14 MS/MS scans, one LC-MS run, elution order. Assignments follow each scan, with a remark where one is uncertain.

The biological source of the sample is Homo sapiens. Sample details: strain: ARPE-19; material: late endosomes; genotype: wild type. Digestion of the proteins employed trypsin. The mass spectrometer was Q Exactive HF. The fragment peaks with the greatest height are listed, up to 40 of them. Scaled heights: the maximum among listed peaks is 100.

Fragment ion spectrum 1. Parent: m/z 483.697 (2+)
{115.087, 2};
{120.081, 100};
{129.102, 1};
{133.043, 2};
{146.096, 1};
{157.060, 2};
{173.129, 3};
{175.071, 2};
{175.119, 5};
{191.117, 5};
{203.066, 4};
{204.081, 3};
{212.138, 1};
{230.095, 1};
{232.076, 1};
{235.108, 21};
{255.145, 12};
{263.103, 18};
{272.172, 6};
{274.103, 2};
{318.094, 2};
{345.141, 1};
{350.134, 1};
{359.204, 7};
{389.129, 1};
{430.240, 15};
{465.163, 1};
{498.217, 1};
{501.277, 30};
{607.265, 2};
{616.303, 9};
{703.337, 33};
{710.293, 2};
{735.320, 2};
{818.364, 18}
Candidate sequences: {"C[+57.0215]AQQC[+57.0215]SGR": "55%", "anything else": "45%"}
Assignments:
* 175.12 = y1
* 607.27 = y5
* 735.32 = y6
* 232.08 = b2
* 133.04 = a1
* 204.08 = a2

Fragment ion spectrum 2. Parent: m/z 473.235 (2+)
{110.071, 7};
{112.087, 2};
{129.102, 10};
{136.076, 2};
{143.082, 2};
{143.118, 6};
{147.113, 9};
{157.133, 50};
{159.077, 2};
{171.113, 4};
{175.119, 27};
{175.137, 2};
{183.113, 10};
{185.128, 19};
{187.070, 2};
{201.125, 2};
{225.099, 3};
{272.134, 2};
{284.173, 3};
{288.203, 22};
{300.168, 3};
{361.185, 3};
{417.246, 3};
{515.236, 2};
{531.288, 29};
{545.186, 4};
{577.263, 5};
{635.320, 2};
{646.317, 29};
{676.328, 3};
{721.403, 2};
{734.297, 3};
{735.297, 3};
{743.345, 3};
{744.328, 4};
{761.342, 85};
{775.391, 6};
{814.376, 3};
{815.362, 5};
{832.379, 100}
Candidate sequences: {"IADDNEIR": "99%"}
Bond coverage: 7 of 7
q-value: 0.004
Assignments:
* 175.12 = y1
* 288.20 = y2
* 417.25 = y3
* 531.29 = y4
* 646.32 = y5
* 761.34 = y6
* 832.38 = y7
* 185.13 = b2
* 814.38 = y7-H2O
* 157.13 = a2
* 159.08 = internal-AD-CO
* 187.07 = internal-AD
* 112.09 = Imm-R-NH3

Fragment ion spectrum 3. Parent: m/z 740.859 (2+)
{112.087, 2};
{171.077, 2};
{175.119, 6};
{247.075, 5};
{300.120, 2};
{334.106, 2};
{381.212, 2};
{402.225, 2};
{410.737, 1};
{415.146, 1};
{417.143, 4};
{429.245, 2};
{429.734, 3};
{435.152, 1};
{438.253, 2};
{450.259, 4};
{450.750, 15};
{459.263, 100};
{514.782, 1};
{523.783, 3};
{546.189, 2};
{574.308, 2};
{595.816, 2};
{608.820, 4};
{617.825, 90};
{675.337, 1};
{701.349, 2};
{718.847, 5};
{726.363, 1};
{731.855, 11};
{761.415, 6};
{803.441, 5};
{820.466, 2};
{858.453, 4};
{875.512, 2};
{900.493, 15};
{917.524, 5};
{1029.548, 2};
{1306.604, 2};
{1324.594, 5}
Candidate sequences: {"MDSTEPPYSQK[+42.0470]R": "85%", "anything else": "15%"}
Bond coverage: 7 of 11
Assignments:
* 175.12 = y1
* 820.47 = y6
* 410.74 = y6²⁺
* 917.52 = y7
* 459.26 = y7²⁺
* 523.78 = y8²⁺
* 574.31 = y9²⁺
* 617.83 = y10²⁺
* 675.34 = y11²⁺
* 247.08 = b2
* 334.11 = b3
* 435.15 = b4
* 1306.60 = b11
* 803.44 = y6-NH3
* 402.23 = y6-NH3²⁺
* 900.49 = y7-NH3
* 450.26 = y7-H2O²⁺
* 450.75 = y7-NH3²⁺
* 514.78 = y8-H2O²⁺
* 608.82 = y10-H2O²⁺
* 417.14 = b4-H2O
* 546.19 = b5-H2O
* 731.86 = precursor-H2O²⁺
* 112.09 = Imm-R-NH3

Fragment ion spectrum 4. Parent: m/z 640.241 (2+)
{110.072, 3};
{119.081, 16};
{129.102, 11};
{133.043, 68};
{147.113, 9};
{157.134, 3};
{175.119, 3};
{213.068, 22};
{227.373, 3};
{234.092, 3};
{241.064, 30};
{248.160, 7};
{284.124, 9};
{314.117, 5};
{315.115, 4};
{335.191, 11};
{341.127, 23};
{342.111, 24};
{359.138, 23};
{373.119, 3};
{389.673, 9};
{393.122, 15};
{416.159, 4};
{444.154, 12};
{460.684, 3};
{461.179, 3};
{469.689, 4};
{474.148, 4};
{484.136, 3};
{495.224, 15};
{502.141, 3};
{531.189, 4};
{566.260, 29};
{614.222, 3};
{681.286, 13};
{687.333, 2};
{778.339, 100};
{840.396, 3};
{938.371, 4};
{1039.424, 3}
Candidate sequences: {"C[+39.9949]PTC[+57.0215]PDAC[+57.0215]STK": "75%", "anything else": "25%"}
Assignments:
* 147.11 = y1
* 248.16 = y2
* 335.19 = y3
* 495.22 = y4
* 566.26 = y5
* 681.29 = y6
* 778.34 = y7
* 389.67 = y7²⁺
* 938.37 = y8
* 469.69 = y8²⁺
* 1039.42 = y9
* 241.06 = b2
* 342.11 = b3
* 502.14 = b4
* 129.10 = y1-H2O
* 460.68 = y8-H2O²⁺
* 461.18 = y8-NH3²⁺
* 484.14 = b4-H2O
* 213.07 = a2
* 314.12 = a3
* 474.15 = a4
* 284.12 = internal-PDA
* 341.13 = internal-PTC[+57.0215]-H2O
* 359.14 = internal-PTC[+57.0215]
* 373.12 = internal-C[+57.0215]PD
* 444.15 = internal-C[+57.0215]PDA
* 531.19 = internal-PDAC[+57.0215]S
* 133.04 = Imm-C(cam)

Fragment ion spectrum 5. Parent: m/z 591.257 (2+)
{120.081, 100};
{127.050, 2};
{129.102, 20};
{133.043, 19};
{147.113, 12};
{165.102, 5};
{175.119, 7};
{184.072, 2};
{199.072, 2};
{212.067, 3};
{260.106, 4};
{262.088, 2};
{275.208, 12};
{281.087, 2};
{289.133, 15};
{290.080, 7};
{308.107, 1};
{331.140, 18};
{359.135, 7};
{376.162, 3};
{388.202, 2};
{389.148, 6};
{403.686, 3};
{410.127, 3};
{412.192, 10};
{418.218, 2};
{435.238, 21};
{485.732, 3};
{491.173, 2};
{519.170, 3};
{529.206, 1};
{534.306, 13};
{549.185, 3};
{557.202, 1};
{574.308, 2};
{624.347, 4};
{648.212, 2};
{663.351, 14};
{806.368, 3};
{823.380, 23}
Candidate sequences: {"D[-18.0106]GGFC[+57.0215]EVC[+57.0215]KK": "85%", "anything else": "15%"}
Bond coverage: 7 of 9
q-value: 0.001
Assignments:
* 147.11 = y1
* 275.21 = y2
* 435.24 = y3
* 534.31 = y4
* 663.35 = y5
* 823.38 = y6
* 412.19 = y6²⁺
* 485.73 = y7²⁺
* 212.07 = b3
* 359.14 = b4
* 519.17 = b5
* 648.21 = b6
* 129.10 = y1-H2O
* 418.22 = y3-NH3
* 403.69 = y6-NH3²⁺
* 127.05 = a2
* 184.07 = a3
* 331.14 = a4
* 491.17 = a5
* 260.11 = internal-VC[+57.0215]
* 262.09 = internal-C[+57.0215]E-CO
* 289.13 = internal-C[+57.0215]K
* 290.08 = internal-C[+57.0215]E
* 308.11 = internal-FC[+57.0215]
* 388.20 = internal-VC[+57.0215]K
* 389.15 = internal-C[+57.0215]EV
* 120.08 = Imm-F
* 133.04 = Imm-C(cam)

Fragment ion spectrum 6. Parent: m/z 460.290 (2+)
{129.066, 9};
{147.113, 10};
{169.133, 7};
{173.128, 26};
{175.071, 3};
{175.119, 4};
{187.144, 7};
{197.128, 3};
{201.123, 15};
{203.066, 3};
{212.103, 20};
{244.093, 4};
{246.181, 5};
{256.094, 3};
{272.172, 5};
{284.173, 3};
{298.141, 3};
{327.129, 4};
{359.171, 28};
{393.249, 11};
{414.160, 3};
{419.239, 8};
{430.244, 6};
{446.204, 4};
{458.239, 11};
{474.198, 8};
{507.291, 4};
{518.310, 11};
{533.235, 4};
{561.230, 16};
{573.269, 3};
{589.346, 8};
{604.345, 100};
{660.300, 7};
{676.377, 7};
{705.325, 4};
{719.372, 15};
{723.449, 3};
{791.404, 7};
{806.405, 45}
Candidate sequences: no reliable match

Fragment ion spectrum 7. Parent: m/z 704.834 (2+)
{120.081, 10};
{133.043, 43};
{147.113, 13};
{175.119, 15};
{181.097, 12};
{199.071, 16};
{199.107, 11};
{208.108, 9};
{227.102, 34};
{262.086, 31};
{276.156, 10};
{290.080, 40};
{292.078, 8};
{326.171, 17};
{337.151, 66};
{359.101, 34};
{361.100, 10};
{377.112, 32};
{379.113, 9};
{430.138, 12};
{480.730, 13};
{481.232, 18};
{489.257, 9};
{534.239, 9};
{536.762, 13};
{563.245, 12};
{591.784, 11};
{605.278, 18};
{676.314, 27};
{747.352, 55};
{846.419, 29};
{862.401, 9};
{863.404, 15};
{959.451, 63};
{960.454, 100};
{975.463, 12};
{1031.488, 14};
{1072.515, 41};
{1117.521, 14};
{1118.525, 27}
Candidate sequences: unidentified

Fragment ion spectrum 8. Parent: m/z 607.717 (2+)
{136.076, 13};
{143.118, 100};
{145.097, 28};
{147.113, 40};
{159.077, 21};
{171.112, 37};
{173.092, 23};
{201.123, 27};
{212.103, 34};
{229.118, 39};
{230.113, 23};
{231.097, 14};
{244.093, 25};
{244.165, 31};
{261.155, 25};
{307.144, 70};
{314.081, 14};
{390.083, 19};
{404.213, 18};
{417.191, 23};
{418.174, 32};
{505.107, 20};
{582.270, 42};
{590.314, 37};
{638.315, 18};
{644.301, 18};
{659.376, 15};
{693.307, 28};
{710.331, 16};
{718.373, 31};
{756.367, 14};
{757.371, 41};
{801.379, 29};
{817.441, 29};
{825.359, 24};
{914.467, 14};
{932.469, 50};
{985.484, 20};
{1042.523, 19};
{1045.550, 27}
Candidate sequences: {"C[+39.9949]DMDQFQC[+57.0215]K": "70%", "anything else": "30%"}
Assignments:
* 147.11 = y1
* 307.14 = y2
* 582.27 = y4
* 710.33 = y5
* 825.36 = y6
* 390.08 = b3
* 505.11 = b4
* 417.19 = y3-H2O
* 418.17 = y3-NH3
* 693.31 = y5-NH3

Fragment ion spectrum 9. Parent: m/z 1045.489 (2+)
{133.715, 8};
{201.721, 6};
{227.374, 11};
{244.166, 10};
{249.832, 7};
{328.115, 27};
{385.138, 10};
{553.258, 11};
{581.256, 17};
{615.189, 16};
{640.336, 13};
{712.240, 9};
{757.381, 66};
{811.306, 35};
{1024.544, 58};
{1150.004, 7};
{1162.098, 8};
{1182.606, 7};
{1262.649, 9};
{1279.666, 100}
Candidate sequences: {"DDPDDGPVPGTPGLPGSTGNPK": "90%"}
Bond coverage: 8 of 21
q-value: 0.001
Assignments:
* 244.17 = y2
* 757.38 = y8
* 1024.54 = y11
* 1182.61 = y13
* 1279.67 = y14
* 640.34 = y14²⁺
* 328.12 = b3
* 615.19 = b6
* 712.24 = b7
* 811.31 = b8
* 1262.65 = y14-NH3
* 385.14 = internal-PDDG
* 581.26 = internal-PDDGPV

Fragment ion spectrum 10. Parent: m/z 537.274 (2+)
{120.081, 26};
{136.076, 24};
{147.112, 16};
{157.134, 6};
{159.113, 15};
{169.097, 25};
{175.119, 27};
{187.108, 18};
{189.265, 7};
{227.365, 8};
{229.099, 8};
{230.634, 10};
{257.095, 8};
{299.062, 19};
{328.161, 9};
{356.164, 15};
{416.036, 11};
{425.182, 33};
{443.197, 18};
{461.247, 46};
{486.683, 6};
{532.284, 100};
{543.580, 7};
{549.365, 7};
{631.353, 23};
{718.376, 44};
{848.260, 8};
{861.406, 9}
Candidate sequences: {"C[+39.9949]IVSVAGGATR": "75%", "anything else": "25%"}
Assignments:
* 175.12 = y1
* 461.25 = y5
* 532.28 = y6
* 631.35 = y7
* 257.10 = b2
* 356.16 = b3
* 443.20 = b4
* 425.18 = b4-H2O
* 229.10 = a2
* 159.11 = internal-VS-CO
* 169.10 = internal-VS-H2O
* 187.11 = internal-VS

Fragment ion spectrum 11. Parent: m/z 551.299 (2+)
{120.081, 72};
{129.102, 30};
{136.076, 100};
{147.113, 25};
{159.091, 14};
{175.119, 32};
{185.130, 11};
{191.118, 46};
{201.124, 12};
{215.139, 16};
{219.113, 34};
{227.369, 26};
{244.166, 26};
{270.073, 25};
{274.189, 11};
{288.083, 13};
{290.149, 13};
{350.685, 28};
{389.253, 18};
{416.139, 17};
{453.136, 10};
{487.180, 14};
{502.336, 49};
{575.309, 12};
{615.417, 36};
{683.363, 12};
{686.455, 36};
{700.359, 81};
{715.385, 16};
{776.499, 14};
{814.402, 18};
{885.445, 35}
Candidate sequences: {"[+27.9949]-GSDQAIITLR": "80%", "GS[+27.9949]DQAIITLR": "5%"}
Localization is not certain.
Assignments for the first candidate:
* 175.12 = y1
* 389.25 = y3
* 502.34 = y4
* 615.42 = y5
* 686.46 = y6
* 288.08 = b3
* 416.14 = b4
* 487.18 = b5
* 814.40 = b8
* 270.07 = b3-H2O

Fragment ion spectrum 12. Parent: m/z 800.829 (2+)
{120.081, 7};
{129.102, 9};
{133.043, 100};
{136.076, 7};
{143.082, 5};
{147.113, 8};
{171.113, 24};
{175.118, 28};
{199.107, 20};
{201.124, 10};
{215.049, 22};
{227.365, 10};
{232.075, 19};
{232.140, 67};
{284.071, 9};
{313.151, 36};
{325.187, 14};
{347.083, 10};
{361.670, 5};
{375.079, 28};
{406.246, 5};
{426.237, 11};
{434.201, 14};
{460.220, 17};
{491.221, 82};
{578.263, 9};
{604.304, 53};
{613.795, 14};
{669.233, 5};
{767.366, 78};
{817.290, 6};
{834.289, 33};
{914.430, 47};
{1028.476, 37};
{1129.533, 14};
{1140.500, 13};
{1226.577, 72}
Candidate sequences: {"C[+39.9949]AC[+57.0215]PTNFYLGSDGR": "75%", "anything else": "25%"}
Assignments:
* 175.12 = y1
* 232.14 = y2
* 434.20 = y4
* 491.22 = y5
* 604.30 = y6
* 767.37 = y7
* 914.43 = y8
* 1028.48 = y9
* 1129.53 = y10
* 1226.58 = y11
* 613.80 = y11²⁺
* 215.05 = b2
* 375.08 = b3
* 834.29 = b7
* 347.08 = a3
* 171.11 = internal-LG
* 199.11 = internal-PT
* 232.08 = internal-AC[+57.0215]
* 313.15 = internal-PTN
* 460.22 = internal-PTNF
* 120.08 = Imm-F
* 133.04 = Imm-C(cam)
* 136.08 = Imm-Y

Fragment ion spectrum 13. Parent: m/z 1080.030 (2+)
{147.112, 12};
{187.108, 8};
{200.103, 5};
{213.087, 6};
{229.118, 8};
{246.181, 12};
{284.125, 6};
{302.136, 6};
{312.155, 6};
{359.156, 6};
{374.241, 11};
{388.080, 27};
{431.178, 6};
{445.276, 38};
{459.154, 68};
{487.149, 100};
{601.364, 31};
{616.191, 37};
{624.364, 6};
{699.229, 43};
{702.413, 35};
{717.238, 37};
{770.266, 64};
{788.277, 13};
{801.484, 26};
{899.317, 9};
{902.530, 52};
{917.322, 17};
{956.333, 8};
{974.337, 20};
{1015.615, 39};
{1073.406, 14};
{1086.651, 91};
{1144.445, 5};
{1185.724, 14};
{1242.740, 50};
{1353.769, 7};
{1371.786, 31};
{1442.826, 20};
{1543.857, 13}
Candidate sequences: {"C[+39.9949]EDVETAEGVALTVTGVAQVK": "70%", "anything else": "30%"}
Assignments:
* 147.11 = y1
* 246.18 = y2
* 374.24 = y3
* 445.28 = y4
* 601.36 = y6
* 702.41 = y7
* 801.48 = y8
* 902.53 = y9
* 1015.62 = y10
* 1086.65 = y11
* 1185.72 = y12
* 1242.74 = y13
* 1371.79 = y14
* 1442.83 = y15
* 1543.86 = y16
* 388.08 = b3
* 487.15 = b4
* 616.19 = b5
* 717.24 = b6
* 788.28 = b7
* 917.32 = b8
* 974.34 = b9
* 1073.41 = b10
* 1144.45 = b11
* 1353.77 = y14-H2O
* 699.23 = b6-H2O
* 770.27 = b7-H2O
* 899.32 = b8-H2O
* 956.33 = b9-H2O
* 459.15 = a4
* 200.10 = internal-AQ
* 229.12 = internal-VE
* 284.13 = internal-ETA-H2O
* 302.14 = internal-ETA
* 359.16 = internal-TAEG
* 431.18 = internal-ETAE

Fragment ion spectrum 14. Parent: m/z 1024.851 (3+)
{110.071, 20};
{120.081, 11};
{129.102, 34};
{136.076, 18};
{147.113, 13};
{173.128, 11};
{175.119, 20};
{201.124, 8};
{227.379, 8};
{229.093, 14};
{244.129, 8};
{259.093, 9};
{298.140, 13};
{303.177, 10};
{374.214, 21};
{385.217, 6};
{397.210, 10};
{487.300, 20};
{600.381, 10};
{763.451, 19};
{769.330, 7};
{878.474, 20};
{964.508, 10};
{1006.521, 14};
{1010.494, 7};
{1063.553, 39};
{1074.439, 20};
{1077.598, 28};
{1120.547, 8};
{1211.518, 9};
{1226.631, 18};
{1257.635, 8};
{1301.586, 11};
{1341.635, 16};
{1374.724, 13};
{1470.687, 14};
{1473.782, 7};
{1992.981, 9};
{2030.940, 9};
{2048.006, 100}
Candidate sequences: {"LEKDILDHLPAEVQEDYGQDYILAQR at M+1": "99%"}
Bond coverage: 16 of 25
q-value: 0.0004
Assignments:
* 175.12 = y1
* 303.18 = y2
* 374.21 = y3
* 487.30 = y4
* 600.38 = y5
* 763.45 = y6
* 878.47 = y7
* 1006.52 = y8
* 1063.55 = y9
* 1226.63 = y10
* 1341.64 = y11
* 1470.69 = y12
* 964.51 = b8
* 1077.60 = b9
* 1374.72 = b12
* 1473.78 = b13
* 2048.01 = b18-H2O
* 244.13 = internal-KD
* 298.14 = internal-PAE
* 397.21 = internal-PAEV
* 110.07 = Imm-H
* 136.08 = Imm-Y